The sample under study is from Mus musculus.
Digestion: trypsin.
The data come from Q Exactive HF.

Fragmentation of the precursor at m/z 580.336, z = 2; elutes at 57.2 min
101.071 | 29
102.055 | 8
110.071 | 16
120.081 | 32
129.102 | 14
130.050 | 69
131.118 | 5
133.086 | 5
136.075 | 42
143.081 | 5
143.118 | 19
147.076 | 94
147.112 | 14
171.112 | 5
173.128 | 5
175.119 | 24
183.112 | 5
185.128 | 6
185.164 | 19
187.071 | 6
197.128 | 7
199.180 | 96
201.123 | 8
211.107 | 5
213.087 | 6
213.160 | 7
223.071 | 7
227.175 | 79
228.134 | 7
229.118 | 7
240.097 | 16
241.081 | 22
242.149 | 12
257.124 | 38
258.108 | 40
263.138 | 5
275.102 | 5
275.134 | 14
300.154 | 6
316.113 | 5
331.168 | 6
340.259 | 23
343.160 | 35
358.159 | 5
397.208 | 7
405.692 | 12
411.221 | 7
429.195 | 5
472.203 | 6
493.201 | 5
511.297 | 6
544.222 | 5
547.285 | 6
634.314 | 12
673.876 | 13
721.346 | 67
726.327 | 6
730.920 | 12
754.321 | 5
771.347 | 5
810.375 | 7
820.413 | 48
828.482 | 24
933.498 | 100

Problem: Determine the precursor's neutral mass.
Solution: Applying (m/z − 1.00728) × 2 yields 1158.657 Da.

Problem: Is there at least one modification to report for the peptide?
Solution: No, nothing to report.

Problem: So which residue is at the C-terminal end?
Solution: R, that is, arginine.

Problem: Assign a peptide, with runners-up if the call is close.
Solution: IILVSSSLGDR (99%)

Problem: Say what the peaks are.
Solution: y1 (175.12); a2 (199.18); b2 (227.18); b3 (340.26); y5 (547.29); y6 (634.31); y7 (721.35); y8 (820.41); y9 (933.50)

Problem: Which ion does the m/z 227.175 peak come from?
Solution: Identity of m/z 227.175: b2 - the first 2 residues (II), charge 1+.

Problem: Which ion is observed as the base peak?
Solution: m/z 933.498 represents y9, namely the last 9 residues (LVSSSLGDR), charge 1+.

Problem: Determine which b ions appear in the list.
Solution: b2 and b3.